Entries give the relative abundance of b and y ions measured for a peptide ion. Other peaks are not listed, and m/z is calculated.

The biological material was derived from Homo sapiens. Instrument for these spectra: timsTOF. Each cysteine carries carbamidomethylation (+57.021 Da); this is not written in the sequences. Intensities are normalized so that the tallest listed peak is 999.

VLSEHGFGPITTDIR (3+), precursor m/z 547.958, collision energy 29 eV
288.20; 763 <y2>
403.23; 304 <y3>
414.21; 128 <b8^2>
462.73; 607 <b9^2>
504.28; 358 <y4>
566.29; 648 <b5>
605.33; 661 <y5>
607.32; 999 <y11^2>
623.31; 587 <b6>
715.36; 385 <y13^2>
718.41; 230 <y6>
770.38; 61 <b7>
771.90; 587 <y14^2>
815.46; 263 <y7>
827.40; 479 <b8>
872.48; 452 <y8>
924.46; 412 <b9>
1037.54; 338 <b10>
1076.57; 189 <y10>
1213.63; 67 <y11>

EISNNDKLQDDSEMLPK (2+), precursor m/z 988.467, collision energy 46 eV
488.29; 690 <y4>
673.28; 495 <b6>
704.36; 634 <y6>
801.37; 357 <b7>
819.39; 999 <y7>
1062.48; 455 <y9>

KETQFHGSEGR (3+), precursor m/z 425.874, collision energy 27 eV
232.14; 366 <y2>
359.19; 155 <b3>
361.18; 347 <y3>
459.21; 389 <y8^2>
505.24; 999 <y5>
642.30; 352 <y6>
789.36; 652 <y7>
917.42; 192 <y8>

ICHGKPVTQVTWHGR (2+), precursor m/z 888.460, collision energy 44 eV
369.20; 348 <y3>
411.18; 988 <b3>
468.20; 438 <b4>
555.28; 685 <y4>
596.30; 808 <b5>
656.33; 887 <y5>
792.42; 135 <b7>
883.45; 101 <y7>
893.47; 685 <b8>
984.50; 618 <y8>
1180.62; 123 <y10>
1221.64; 752 <b11>
1308.72; 382 <y11>
1365.74; 999 <y12>
1502.80; 292 <y13>

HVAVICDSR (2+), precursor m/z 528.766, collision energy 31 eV
308.17; 821 <b3>
407.24; 999 <b4>
520.32; 366 <b5>
537.21; 799 <y4>
650.29; 255 <y5>
680.35; 244 <b6>
749.36; 100 <y6>
795.38; 455 <b7>
820.40; 677 <y7>
919.47; 511 <y8>